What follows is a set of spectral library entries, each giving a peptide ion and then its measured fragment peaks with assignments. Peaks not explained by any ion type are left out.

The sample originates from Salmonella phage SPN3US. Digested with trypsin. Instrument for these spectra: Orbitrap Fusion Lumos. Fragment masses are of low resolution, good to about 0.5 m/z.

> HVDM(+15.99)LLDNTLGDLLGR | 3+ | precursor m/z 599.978
173.2 ... 13.6 [y3^2]
175.2 ... 24.0 [y1]
345.3 ... 14.6 [y3]
458.3 ... 29.7 [y4]
499.3 ... 19.9 [b4]
519.3 ... 21.2 [b9-18^2]
528.3 ... 22.7 [b9^2 or y10-18^2]
573.3 ... 19.9 [y5]
612.3 ... 35.3 [b5]
630.4 ... 100.0 [y6]
631.4 ... 13.8 [y6 13C]
725.4 ... 19.1 [b6]
743.4 ... 31.2 [y7]
840.4 ... 13.7 [b7]
954.5 ... 72.7 [b8]
1055.5 ... 12.5 [b9]
Posterior probability: 99%

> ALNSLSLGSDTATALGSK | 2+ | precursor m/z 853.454
129.1 ... 12.4 [y1-18]
147.2 ... 16.0 [y1]
157.1 ... 33.2 [a2]
185.2 ... 39.0 [b2]
234.2 ... 10.9 [y2]
291.2 ... 35.6 [y3]
299.2 ... 19.8 [b3]
368.2 ... 45.7 [b4-18]
386.2 ... 38.6 [b4]
404.3 ... 34.8 [y4]
475.3 ... 26.7 [y5]
481.3 ... 10.7 [b5-18]
499.3 ... 10.9 [b5]
568.4 ... 20.1 [b6-18]
576.3 ... 25.6 [y6]
586.3 ... 17.2 [b6]
647.4 ... 12.8 [y7]
699.4 ... 12.2 [b7]
748.4 ... 29.5 [y8]
863.4 ... 17.9 [y9]
950.6 ... 22.3 [y10]
1007.5 ... 100.0 [y11]
1008.6 ... 11.0 [y11 13C]
1120.6 ... 29.5 [y12]
1207.6 ... 61.1 [y13]
1208.8 ... 9.6 [y13 13C]
Posterior probability: 99%

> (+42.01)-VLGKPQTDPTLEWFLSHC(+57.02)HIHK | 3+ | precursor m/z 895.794
110.1 ... 45.6 [immonium H]
120.2 ... 15.9 [immonium F]
129.2 ... 100.0 [y1-18]
147.1 ... 12.4 [y1]
159.1 ... 36.9 [immonium W]
199.2 ... 9.7 [y3^2]
255.2 ... 14.8 [b2]
266.1 ... 18.1 [y2-18]
284.1 ... 32.3 [y2]
312.2 ... 12.7 [b3]
397.2 ... 11.5 [y3]
441.3 ... 11.9 [b8^2]
534.3 ... 7.8 [y4]
694.3 ... 9.9 [y5]
831.3 ... 15.0 [y6]
881.4 ... 12.1 [b8]
903.0 ... 12.3 [y14^2]
918.3 ... 16.6 [y7]
919.4 ... 9.2 [y7 13C]
1031.4 ... 21.4 [y8]
1123.7 ... 10.3 [y18^2]
Posterior probability: 99%

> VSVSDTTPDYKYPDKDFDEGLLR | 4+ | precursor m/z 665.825
120.1 ... 13.0 [immonium F]
136.1 ... 21.6 [immonium Y]
157.1 ... 19.3 [y1-18]
159.1 ... 85.1 [a2]
175.1 ... 34.7 [y1]
187.1 ... 69.5 [b2]
201.2 ... 13.8 [y3^2]
268.2 ... 20.5 [b3-18]
286.1 ... 18.7 [b3]
458.4 ... 15.5 [y4]
587.4 ... 35.4 [y5]
652.9 ... 38.4 [y11^2]
657.7 ... 51.3 [y16^3]
691.6 ... 12.9 [y17^3]
702.4 ... 14.2 [y6]
734.5 ... 18.9 [y12^2]
763.5 ... 15.1 [y19^3]
776.0 ... 17.4 [b14-18^2]
792.5 ... 35.1 [y20^3]
798.4 ... 14.3 [y13^2]
849.4 ... 20.5 [y7]
850.4 ... 12.8 [y7 13C]
880.1 ... 33.4 [y14^2]
937.4 ... 13.0 [y15^2]
964.5 ... 15.9 [y8]
985.9 ... 100.0 [y16^2]
1036.6 ... 27.9 [y17^2]
1087.2 ... 13.9 [y18^2]
Posterior probability: 99%